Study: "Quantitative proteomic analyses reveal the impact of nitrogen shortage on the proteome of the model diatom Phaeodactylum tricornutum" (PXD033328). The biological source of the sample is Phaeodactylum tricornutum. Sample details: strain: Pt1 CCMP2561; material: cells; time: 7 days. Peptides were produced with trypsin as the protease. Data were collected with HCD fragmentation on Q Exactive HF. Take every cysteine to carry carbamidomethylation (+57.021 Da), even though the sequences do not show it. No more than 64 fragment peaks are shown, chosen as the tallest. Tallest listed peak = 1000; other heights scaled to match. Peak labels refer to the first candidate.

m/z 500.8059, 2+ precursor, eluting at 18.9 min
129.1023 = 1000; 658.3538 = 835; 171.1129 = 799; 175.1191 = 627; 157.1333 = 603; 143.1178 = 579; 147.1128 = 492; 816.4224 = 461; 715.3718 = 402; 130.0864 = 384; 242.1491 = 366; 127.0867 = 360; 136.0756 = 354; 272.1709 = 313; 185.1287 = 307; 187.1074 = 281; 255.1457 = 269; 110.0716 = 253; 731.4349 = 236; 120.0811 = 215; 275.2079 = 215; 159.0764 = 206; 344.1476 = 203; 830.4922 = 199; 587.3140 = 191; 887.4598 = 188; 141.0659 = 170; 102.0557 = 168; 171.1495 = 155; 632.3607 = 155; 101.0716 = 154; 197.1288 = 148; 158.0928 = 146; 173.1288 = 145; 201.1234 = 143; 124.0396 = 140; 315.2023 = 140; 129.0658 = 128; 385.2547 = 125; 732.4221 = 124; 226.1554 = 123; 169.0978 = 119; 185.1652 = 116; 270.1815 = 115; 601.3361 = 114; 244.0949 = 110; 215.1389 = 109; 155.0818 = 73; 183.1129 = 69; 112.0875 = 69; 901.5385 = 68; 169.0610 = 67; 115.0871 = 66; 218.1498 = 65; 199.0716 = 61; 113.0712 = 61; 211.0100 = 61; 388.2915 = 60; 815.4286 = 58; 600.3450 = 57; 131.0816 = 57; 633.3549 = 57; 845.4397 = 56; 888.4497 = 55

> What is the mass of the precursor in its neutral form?
999.597 Da = 2 × (m/z − 1.00728).

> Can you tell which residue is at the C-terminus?
K, that is, lysine.

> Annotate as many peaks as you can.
[(147.1128, "y1"), (275.2079, "y2"), (388.2915, "y3"), (632.3607, "y5"), (731.4349, "y6"), (830.4922, "y7"), (901.5385, "y8"), (171.1129, "b2"), (270.1815, "b3"), (129.1023, "y1-H2O"), (130.0864, "y1-NH3"), (143.1178, "a2"), (344.1476, "internal VED"), (102.0557, "imm E")]

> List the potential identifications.
VAVVEDLKK - 99%

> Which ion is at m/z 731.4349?
It is y6 at m/z 731.4349: the last 6 residues (VEDLKK), charge 1+.